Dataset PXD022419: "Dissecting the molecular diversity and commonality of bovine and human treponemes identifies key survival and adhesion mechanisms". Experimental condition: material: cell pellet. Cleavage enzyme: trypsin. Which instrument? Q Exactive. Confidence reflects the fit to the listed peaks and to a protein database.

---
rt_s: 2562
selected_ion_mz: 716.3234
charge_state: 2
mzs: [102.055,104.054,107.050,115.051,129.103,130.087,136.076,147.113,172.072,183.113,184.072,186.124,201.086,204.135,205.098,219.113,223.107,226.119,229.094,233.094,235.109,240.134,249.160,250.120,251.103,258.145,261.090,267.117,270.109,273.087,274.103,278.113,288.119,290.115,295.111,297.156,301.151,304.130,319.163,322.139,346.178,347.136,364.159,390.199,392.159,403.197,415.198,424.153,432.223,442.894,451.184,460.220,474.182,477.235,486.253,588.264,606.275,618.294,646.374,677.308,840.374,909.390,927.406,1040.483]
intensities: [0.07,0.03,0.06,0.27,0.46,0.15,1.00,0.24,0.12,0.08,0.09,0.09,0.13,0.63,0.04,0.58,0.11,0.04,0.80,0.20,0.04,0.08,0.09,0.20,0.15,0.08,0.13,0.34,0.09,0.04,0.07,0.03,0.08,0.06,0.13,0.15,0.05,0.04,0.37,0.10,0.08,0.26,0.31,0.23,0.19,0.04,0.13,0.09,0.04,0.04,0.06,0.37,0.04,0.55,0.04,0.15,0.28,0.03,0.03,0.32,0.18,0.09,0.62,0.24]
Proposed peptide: GGNYLSYAESADGK
Probability correct: 0.99
Modified residues: none; Elemental formula: C61H90N16O24; Calculated monoisotopic mass: 1430.6314 Da; Error: +0.6 ppm; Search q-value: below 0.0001; Order not shown by the fragments: none
Identified fragments: {"imm(E)": 102.055, "b2": 115.051, "y1-18": 129.103, "y1-17": 130.087, "imm(Y)": 136.076, "y1": 147.113, "int GN": 172.072, "y2-18": 186.124, "int AE": 201.086, "y2": 204.135, "int SY-28": 223.107, "b3": 229.094, "int SY-18": 233.094, "int YA": 235.109, "int NY-28": 250.120, "int SY": 251.103, "int AES-18": 270.109, "int SAD": 274.103, "int NY": 278.113, "int AES": 288.119, "y3-18": 301.151, "int SYA-18": 304.130, "y3": 319.163, "int SYA": 322.139, "y4": 390.199, "b4": 392.159, "int SYAE": 451.184, "y5": 477.235, "y6-18": 588.264, "y6": 606.275, "y7": 677.308, "y8": 840.374, "y9-18": 909.390, "y9": 927.406, "y10": 1040.483}